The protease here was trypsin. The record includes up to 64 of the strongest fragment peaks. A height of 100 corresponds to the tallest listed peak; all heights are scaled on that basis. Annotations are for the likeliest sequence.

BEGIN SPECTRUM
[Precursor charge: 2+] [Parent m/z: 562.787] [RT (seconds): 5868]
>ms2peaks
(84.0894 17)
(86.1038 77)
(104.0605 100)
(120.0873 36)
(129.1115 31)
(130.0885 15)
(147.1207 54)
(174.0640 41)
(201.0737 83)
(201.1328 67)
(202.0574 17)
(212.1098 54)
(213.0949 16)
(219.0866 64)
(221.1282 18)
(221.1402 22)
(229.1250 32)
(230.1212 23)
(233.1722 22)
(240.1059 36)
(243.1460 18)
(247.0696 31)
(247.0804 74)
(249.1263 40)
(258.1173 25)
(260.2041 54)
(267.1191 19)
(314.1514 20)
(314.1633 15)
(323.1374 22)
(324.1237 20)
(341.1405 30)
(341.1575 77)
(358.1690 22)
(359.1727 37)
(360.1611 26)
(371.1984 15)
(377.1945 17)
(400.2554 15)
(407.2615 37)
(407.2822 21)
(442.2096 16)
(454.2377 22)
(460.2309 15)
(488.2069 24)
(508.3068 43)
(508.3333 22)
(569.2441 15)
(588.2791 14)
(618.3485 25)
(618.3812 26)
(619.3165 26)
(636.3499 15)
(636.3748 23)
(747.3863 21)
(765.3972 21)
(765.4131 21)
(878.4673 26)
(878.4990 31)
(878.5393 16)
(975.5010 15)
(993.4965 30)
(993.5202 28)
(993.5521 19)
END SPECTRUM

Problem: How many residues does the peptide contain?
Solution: 9 amino acid residues.

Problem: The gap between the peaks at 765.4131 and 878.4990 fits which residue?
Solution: The distance between the peaks is 113.0859, which fits the residue mass of leucine or isoleucine (L/I), 113.0841.

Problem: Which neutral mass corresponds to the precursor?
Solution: 1123.559 Da = 2 × (m/z − 1.00728).

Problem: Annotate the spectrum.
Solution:
ion	m/z
y2	260.2041
y3	407.2615
y4	508.3068
y5	636.3748
y6	765.4131
y7	878.4990
y8	993.5202
b2	247.0696
b3	360.1611
y1-NH3	130.0885
y5-H2O	618.3485
y6-H2O	747.3863
y8-H2O	975.5010
a2	219.0866
int. LEQ	371.1984

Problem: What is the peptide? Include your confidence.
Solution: {"MDLEQTFLK": 0.99}